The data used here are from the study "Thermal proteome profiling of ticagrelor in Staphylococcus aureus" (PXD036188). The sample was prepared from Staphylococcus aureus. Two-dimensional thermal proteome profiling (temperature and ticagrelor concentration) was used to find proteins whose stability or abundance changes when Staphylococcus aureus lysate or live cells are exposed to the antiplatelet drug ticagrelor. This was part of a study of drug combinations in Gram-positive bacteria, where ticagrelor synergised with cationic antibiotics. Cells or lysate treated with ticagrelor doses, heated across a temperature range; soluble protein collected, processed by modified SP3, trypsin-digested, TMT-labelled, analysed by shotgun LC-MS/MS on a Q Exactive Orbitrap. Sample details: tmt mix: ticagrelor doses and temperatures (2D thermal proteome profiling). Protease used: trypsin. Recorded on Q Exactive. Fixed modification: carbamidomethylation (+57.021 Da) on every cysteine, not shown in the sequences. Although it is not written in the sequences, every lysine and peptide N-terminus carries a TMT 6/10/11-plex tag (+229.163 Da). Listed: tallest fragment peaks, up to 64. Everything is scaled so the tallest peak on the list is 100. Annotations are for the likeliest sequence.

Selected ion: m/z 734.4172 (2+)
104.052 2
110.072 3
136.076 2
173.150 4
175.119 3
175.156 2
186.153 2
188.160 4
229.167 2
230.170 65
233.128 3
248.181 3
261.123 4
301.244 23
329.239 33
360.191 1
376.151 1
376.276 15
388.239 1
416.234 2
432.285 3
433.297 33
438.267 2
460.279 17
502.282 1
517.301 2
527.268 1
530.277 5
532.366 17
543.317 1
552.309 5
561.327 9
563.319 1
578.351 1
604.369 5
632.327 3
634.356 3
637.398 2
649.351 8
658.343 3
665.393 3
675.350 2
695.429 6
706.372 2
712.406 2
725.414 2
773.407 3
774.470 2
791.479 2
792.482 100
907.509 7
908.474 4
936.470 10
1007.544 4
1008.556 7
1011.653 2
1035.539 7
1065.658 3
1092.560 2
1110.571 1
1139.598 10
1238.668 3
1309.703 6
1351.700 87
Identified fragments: 792.482 (y5), 230.170 (tag ion), 433.297 (y2), 329.239 (b1), 301.244 (a1), 532.366 (y3), 460.279 (b2), 376.276 (y1), 936.470 (b6), 1139.598 (y8), 561.327 (b3), 1035.539 (b7), 1008.556 (y7), 907.509 (y6), 695.429 (y4), 908.474 (a6), 261.123 (int. PY), 1007.544 (a7), 658.343 (b4-H2O), 432.285 (a2), 773.407 (b5), 233.128 (int. PY-CO), 136.076 (imm(Y)), 725.414 (precursor-H2O²⁺), 1092.560 (b8), 104.052 (imm(M)), 543.317 (b3-H2O), 376.151 (int. DPY), 360.191 (int. PYV)
Rank 1: VMTDPYVGK 0.99
Modified residues: only the fixed ones; Molecular formula: C61[13C]8H112N12[15N]2O18S; Matched intensity: 69%; Backbone bonds with an ion: 8 of 8; Observed mass: 1466.820 Da; Residues whose order the peaks leave open: none